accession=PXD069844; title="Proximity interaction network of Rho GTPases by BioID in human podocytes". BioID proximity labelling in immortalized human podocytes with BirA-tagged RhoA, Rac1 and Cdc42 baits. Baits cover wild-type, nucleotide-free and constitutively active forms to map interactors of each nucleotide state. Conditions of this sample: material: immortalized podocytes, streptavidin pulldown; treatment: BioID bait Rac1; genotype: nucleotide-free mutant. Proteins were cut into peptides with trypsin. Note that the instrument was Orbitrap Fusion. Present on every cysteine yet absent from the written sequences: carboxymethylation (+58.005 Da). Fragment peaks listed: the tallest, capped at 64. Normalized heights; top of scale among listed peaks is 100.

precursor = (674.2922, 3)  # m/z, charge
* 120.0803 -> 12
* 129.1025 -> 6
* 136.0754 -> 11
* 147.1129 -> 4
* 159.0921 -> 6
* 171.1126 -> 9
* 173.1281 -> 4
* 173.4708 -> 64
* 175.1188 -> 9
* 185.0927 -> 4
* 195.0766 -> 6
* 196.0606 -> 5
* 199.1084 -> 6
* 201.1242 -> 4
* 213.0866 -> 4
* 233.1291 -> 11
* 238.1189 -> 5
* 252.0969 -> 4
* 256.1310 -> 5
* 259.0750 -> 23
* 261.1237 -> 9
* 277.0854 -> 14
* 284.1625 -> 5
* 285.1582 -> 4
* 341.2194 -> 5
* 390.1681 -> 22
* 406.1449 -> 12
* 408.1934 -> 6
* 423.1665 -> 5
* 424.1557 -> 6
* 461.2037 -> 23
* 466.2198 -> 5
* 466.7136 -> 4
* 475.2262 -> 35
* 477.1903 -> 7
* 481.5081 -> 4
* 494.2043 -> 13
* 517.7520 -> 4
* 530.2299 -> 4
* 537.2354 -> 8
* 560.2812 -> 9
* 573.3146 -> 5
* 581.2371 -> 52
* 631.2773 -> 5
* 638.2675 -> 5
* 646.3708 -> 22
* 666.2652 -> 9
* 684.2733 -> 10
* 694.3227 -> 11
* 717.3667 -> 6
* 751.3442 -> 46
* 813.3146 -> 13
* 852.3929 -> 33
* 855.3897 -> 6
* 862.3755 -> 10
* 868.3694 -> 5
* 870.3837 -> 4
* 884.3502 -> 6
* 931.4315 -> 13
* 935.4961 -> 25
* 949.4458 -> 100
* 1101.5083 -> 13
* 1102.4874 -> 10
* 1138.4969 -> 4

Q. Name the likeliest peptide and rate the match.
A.
1. EM[Oxidation]FPYEASTPTGISASCR (99%)

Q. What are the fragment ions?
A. immonium F at 120.0803, immonium Y at 136.0754, internal GI at 171.1126, internal IS-CO at 173.1281, y1 at 175.1188, internal TP at 199.1084, internal IS at 201.1242, b2-CH4SO at 213.0866, internal PY-CO at 233.1291, internal PTG-H2O at 238.1189, internal PTG at 256.1310, b2-H2O at 259.0750, internal PY at 261.1237, b2 at 277.0854, internal PYE at 390.1681, b3-H2O at 406.1449, internal FPY at 408.1934, y3 at 423.1665, b3 at 424.1557, internal PYEA at 461.2037, y9-H2O++ at 466.2198, y9-NH3++ at 466.7136, y9++ at 475.2262, y4 at 494.2043, internal FPYE at 537.2354, y5 at 581.2371, y17+++ at 631.2773, b5-H2O at 666.2652, b5 at 684.2733, y6 at 694.3227, y7 at 751.3442, b6 at 813.3146, y8 at 852.3929, b7 at 884.3502, y9-H2O at 931.4315, y9 at 949.4458